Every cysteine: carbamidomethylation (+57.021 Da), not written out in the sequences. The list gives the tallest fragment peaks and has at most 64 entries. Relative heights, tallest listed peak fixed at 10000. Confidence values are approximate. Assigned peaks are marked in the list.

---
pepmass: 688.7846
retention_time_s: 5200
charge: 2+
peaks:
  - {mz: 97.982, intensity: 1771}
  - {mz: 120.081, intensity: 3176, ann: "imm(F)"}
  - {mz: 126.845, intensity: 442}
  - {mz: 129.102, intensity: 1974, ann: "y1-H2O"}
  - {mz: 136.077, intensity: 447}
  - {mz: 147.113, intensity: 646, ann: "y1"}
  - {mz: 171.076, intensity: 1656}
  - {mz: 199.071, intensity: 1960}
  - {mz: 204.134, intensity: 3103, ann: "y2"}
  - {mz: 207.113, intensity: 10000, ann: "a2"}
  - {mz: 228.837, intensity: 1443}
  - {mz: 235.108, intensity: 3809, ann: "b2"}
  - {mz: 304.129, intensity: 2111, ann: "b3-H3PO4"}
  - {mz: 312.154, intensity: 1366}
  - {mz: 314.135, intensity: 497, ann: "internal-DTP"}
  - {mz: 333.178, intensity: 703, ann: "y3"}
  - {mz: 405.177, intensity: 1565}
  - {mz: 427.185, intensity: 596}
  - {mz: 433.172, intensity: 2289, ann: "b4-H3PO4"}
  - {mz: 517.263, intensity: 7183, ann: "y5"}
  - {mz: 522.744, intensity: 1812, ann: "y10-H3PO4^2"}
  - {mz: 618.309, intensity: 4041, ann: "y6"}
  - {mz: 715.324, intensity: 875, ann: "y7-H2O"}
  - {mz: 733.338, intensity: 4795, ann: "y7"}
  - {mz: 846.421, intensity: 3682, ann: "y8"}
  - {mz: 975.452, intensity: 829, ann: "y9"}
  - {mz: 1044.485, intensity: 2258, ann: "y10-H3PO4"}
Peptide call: SFS(ph)ELDTPSEGK (prob. 0.99)
Modified residues: phosphorylation on S3
Chemical formula: C55H86N13O26P
Precursor error: +0.1 ppm
Bonds covered: 9 of 11
From protein: Oxidation resistance protein 1 (lmd-3, H2L003)
Location: 323-334
Taxon: Caenorhabditis elegans

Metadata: The origin of the sample is Caenorhabditis elegans. Young adult worms sonicated in PTS buffer; biotinylated proteins enriched on streptavidin agarose; reduced, alkylated, trypsin digested, detergent removed, C18 desalted. Experimental condition: material: whole animals, neuronal proteins labelled by TurboID; genotype: pan-neuronal pkc-1(A160E) gain of function; pan-neuronal TurboID; time: young adult; extract: streptavidin-enriched proteins, phosphopeptides. Peptides were produced with trypsin as the protease. Instrument and fragmentation method: Q Exactive HF, HCD.